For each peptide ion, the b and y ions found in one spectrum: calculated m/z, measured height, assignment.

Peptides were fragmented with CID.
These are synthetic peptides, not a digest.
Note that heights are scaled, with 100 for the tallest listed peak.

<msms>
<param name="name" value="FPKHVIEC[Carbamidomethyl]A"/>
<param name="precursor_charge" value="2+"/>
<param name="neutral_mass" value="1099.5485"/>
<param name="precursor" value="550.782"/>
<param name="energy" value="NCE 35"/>
<masses>506.258 722.435 851.477 250.086 477.247 492.212 609.351 379.128 728.340 426.242 856.435 373.223 428.721 591.281 245.128 953.487 510.282</masses>
<heights>100 47 42 28 27 26 18 13 12 9 8 7 5 5 3 3 2</heights>
<label>"b_8^2" "b_6" "b_7" "y_2" "y_8^2" "y_4" "b_5" "y_3" "y_6" "b_7^2" "y_7" "b_3" "y_7^2" "y_5" "b_2" "y_8" "b_4"</label>
</msms>

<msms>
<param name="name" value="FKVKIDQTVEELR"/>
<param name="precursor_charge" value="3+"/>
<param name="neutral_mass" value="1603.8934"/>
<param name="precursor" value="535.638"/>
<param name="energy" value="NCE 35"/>
<masses>665.372 546.288 288.203 645.357 417.246 659.356 276.171 366.226 480.779 616.418 729.420 746.404 874.463 503.334 375.239 615.838 731.445 175.119 430.255 323.182 859.504 437.735 715.898 960.551 594.835 1102.574 495.249 551.791 989.490 373.706</masses>
<heights>100 55 30 27 19 19 12 12 12 12 12 12 10 9 7 7 7 6 6 5 5 4 4 4 3 3 2 2 2 1</heights>
<label>"y_11^2" "y_4" "y_2" "y_5" "y_3" "b_11^2" "b_2" "b_6^2" "b_8^2" "b_5" "y_12^2" "y_6" "y_7" "b_4" "b_3" "y_10^2" "b_6" "y_1" "b_7^2" "y_5^2" "b_7" "y_7^2" "b_12^2" "b_8" "b_10^2" "y_9" "y_8^2" "y_9^2" "y_8" "y_6^2"</label>
</msms>

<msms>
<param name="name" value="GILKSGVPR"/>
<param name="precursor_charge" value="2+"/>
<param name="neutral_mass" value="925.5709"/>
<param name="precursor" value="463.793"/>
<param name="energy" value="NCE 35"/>
<masses>515.294 378.740 428.262 643.389 322.198 284.197 272.172 435.282 499.324 756.473 412.292 655.414 171.113 371.240 556.345 376.737</masses>
<heights>100 52 40 35 17 13 10 10 10 10 8 8 6 6 4 2</heights>
<label>"y_5" "y_7^2" "y_4" "y_6" "y_6^2" "b_3" "y_2" "y_8^2" "b_5" "y_7" "b_4" "b_7" "b_2" "y_3" "b_6" "b_8^2"</label>
</msms>

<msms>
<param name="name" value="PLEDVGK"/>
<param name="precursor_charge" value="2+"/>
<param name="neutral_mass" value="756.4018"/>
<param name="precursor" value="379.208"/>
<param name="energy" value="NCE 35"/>
<masses>303.203 455.214 547.272 660.356 211.144 418.230 340.187 204.134 147.113 330.682 554.282 611.304</masses>
<heights>100 81 77 27 25 10 9 6 5 4 3 3</heights>
<label>"y_3" "b_4" "y_5" "y_6" "b_2" "y_4" "b_3" "y_2" "y_1" "y_6^2" "b_5" "b_6"</label>
</msms>

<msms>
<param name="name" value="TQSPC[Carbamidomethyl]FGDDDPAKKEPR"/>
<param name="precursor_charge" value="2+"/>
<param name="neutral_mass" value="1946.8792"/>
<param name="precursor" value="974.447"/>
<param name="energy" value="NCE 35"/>
<masses>825.494 816.378 940.521 1123.400 859.894 1055.548 1676.722 893.346 1227.596 529.309 1008.373 1547.679 401.214 657.404 1374.665 1631.748 272.172 710.296 721.297 923.923 1170.575 1419.584 1718.780</masses>
<heights>100 27 24 24 18 14 7 6 6 5 5 5 3 3 3 3 2 2 2 2 2 2 1</heights>
<label>"y_7" "y_14^2" "y_8" "b_10" "y_15^2" "y_9" "b_15" "b_8" "y_11" "y_4" "b_9" "b_14" "y_3" "y_5" "y_12" "y_14" "y_2" "b_13^2" "b_6" "y_16^2" "y_10" "b_13" "y_15"</label>
</msms>

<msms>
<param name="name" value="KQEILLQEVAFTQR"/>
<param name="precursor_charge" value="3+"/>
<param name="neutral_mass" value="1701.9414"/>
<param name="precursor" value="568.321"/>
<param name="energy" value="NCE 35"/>
<masses>551.294 622.331 541.316 491.782 650.369 404.225 700.893 721.399 725.456 576.835 303.178 612.372 499.287 850.442 982.557 427.261 546.296 787.930 489.754 764.922 853.514 361.203 363.231 602.838 425.725 175.119 276.150 311.669 386.203 723.901 1081.625 659.380 1152.662 978.500</masses>
<heights>100 99 80 48 40 35 30 26 21 20 18 18 16 15 15 14 12 11 10 9 9 8 5 5 4 3 3 3 3 3 3 2 2 1</heights>
<label>"y_4" "y_5" "b_9^2" "b_8^2" "b_11^2" "y_3" "b_12^2" "y_6" "b_6" "b_10^2" "y_2" "b_5" "b_4" "y_7" "b_8" "b_7^2" "y_9^2" "y_13^2" "y_8^2" "b_13^2" "b_7" "y_6^2" "b_6^2" "y_10^2" "y_7^2" "y_1" "y_4^2" "y_5^2" "b_3" "y_12^2" "b_9" "y_11^2" "b_10" "y_8"</label>
</msms>

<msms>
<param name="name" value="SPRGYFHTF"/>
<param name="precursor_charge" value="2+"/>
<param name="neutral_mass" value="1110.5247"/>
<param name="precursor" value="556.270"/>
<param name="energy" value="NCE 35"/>
<masses>473.730 423.206 845.405 708.346 267.134 386.177 404.193 166.086 512.754 561.278 341.193</masses>
<heights>100 41 20 17 10 8 3 2 2 2 1</heights>
<label>"b_8^2" "b_7^2" "b_7" "b_6" "y_2" "y_6^2" "y_3" "y_1" "y_8^2" "b_5" "b_3"</label>
</msms>

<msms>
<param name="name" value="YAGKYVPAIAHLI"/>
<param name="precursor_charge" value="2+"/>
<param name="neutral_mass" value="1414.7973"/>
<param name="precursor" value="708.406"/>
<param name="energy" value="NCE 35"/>
<masses>682.356 734.456 996.588 642.859 833.524 517.787 583.287 591.356 963.530 1034.567 420.224 453.282 562.845 482.269 637.403 425.727 626.874 566.366 586.317 779.409 850.446 235.108 382.245 498.797 292.129 341.682 390.208 1124.683 1181.704 319.205 417.266 1171.626</masses>
<heights>100 99 77 45 45 38 31 29 20 20 18 16 16 14 14 12 12 9 9 8 8 6 6 5 2 2 2 2 2 1 1 1</heights>
<label>"b_6" "y_7" "y_9" "b_12^2" "y_8" "b_10^2" "b_5" "y_11^2" "b_9" "b_10" "b_4" "y_4" "y_10^2" "b_9^2" "y_6" "b_8^2" "y_12^2" "y_5" "b_11^2" "b_7" "b_8" "b_2" "y_3" "y_9^2" "b_3" "b_6^2" "b_7^2" "y_10" "y_11" "y_6^2" "y_8^2" "b_11"</label>
</msms>

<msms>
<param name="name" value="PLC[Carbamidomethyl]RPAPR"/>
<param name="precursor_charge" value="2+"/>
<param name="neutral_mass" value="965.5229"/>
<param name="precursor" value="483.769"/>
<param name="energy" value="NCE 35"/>
<masses>440.262 527.276 695.366 435.242 792.419 175.119 211.144 371.175 378.700 596.363 272.172 298.685 348.187 756.393 343.209 624.329 396.713 869.477 312.668</masses>
<heights>100 33 24 14 14 13 13 13 13 8 7 4 4 4 3 3 2 2 1</heights>
<label>"y_4" "b_4" "b_6" "y_7^2" "b_7" "y_1" "b_2" "b_3" "y_6^2" "y_5" "y_2" "y_5^2" "b_6^2" "y_6" "y_3" "b_5" "b_7^2" "y_7" "b_5^2"</label>
</msms>

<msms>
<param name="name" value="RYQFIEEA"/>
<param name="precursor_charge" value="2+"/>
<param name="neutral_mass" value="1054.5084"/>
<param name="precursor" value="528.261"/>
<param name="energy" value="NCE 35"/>
<masses>483.738 708.383 837.425 348.140 419.216 448.230 219.098 595.299 461.224 608.293 966.468 354.695 320.172</masses>
<heights>100 55 37 18 11 9 8 8 6 6 5 4 1</heights>
<label>"b_7^2" "b_5" "b_6" "y_3" "b_6^2" "b_3" "y_2" "b_4" "y_4" "y_5" "b_7" "b_5^2" "b_2"</label>
</msms>

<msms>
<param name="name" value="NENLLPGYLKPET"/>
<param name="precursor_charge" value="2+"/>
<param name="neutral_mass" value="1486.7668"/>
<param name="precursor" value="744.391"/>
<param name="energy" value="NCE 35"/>
<masses>904.477 584.304 1142.620 471.220 1017.562 346.161 1014.525 474.256 684.862 358.136 587.340 901.441 1244.688 244.093 1130.646 807.425 452.742 681.357</masses>
<heights>100 46 22 19 18 14 12 11 6 5 5 5 4 3 3 2 1 1</heights>
<label>"y_8" "b_5" "b_10" "b_4" "y_9" "y_3" "b_9" "y_4" "b_12^2" "b_3" "y_5" "b_8" "y_11" "b_2" "y_10" "y_7" "y_8^2" "b_6"</label>
</msms>